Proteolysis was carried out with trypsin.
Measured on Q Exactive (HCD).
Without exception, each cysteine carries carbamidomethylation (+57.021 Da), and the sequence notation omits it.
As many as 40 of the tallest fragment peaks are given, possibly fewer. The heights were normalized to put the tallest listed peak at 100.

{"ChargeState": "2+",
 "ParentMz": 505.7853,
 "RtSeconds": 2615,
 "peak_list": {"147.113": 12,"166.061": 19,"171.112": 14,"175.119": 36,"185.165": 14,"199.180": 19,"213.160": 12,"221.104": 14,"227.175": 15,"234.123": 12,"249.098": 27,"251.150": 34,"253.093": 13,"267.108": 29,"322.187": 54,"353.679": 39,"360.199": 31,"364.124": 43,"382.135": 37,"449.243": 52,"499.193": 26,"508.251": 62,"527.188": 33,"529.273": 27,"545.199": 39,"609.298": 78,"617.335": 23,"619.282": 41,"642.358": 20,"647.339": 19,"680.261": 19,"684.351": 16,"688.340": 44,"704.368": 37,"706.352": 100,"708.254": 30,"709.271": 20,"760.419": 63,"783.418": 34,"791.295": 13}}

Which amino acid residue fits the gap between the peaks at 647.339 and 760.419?
Observed 113.080, residue mass 113.084, matched to leucine or isoleucine (L/I).

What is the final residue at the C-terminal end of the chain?
R (arginine).

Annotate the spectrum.
175.119 y1+
251.150 b2+
449.243 y7++
647.339 y5+
760.419 y6+

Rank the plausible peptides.
IHLEELTR (0.98)
Apparently also in the isolation window: EHDYYTPTGEFR/3 at m/z 505.56, with b2+ 267.108, y2+ 322.187, b3+ 382.135, y4+ 508.251, b4+ 545.199, y5+ 609.298, y6+ 706.352